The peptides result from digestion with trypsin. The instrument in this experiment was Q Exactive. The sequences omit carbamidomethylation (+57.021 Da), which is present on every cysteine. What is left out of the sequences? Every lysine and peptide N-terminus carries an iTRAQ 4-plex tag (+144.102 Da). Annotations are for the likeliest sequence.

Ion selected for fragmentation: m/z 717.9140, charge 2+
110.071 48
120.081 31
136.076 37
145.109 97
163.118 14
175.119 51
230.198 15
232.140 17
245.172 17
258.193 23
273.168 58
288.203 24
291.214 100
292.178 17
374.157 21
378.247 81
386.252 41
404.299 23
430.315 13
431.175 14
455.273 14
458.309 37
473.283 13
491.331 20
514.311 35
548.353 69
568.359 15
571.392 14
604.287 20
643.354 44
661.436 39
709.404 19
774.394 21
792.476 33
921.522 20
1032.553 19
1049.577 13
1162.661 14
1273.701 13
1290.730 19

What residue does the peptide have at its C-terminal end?
Lysine, K.

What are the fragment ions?
291.214 y1 +K
378.247 y2 +S
491.331 y3 +L
548.353 y4 +G
661.436 y5 +L
792.476 y6 +M
921.522 y7 +E
1049.577 y8 +Q
1162.661 y9 +L
273.168 b1 +Q
386.252 b2 +L
514.311 b3 +Q
643.354 b4 +E
774.394 b5 +M
1032.553 y8-NH3
245.172 a1
709.404 p-NH3^2
145.109 intact tag

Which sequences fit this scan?
QLQEMLGLSK [99%]

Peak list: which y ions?
y1, y2, y3, y4, y5, y6, y7, y8 and y9.

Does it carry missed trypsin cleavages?
None present.